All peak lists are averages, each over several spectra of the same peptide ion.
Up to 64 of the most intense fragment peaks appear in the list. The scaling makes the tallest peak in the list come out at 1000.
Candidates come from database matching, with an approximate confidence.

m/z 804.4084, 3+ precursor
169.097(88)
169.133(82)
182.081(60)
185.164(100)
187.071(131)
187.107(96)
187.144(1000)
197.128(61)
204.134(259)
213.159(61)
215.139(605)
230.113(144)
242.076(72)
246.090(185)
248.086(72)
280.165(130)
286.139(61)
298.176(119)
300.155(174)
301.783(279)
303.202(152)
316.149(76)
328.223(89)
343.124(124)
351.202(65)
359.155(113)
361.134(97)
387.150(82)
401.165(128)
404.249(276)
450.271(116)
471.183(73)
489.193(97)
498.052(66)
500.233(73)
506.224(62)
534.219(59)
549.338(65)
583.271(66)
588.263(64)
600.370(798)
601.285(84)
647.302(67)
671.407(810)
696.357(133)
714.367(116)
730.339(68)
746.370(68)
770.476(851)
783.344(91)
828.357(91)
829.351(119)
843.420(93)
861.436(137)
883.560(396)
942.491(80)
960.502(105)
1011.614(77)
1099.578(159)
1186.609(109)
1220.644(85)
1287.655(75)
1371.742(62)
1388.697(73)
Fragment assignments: 204.134 (y2) | 303.202 (y3) | 404.249 (y4) | 600.370 (y6) | 671.407 (y7) | 770.476 (y8) | 883.560 (y9) | 1011.614 (y10) | 215.139 (b2) | 328.223 (b3) | 714.367 (b7) | 861.436 (b8) | 960.502 (b9) | 187.107 (y2-NH3) | 197.128 (b2-H2O) | 696.357 (b7-H2O) | 843.420 (b8-H2O) | 942.491 (b9-H2O) | 187.144 (a2) | 169.097 (AP internal) | 185.164 (LV-CO internal) | 213.159 (LV internal) | 230.113 (TQ internal) | 280.165 (PVT-H2O internal) | 286.139 (IGD internal) | 298.176 (PVT internal) | 387.150 (GDDV internal) | 401.165 (IGDD internal)
First choice: TIIGDDVFVGS(ph)DTQLVAPVTVGK
Conf.: moderate, 75%
Alternative assignments: TIIGDDVFVGSDT(ph)QLVAPVTVGK (very weak, 20%)
From protein: Bifunctional protein GlmU (glmU, P0ACC7)
Protein positions: 395-417
Species: Escherichia coli

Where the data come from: This one is from Escherichia coli. Fragmentation technique: HCD.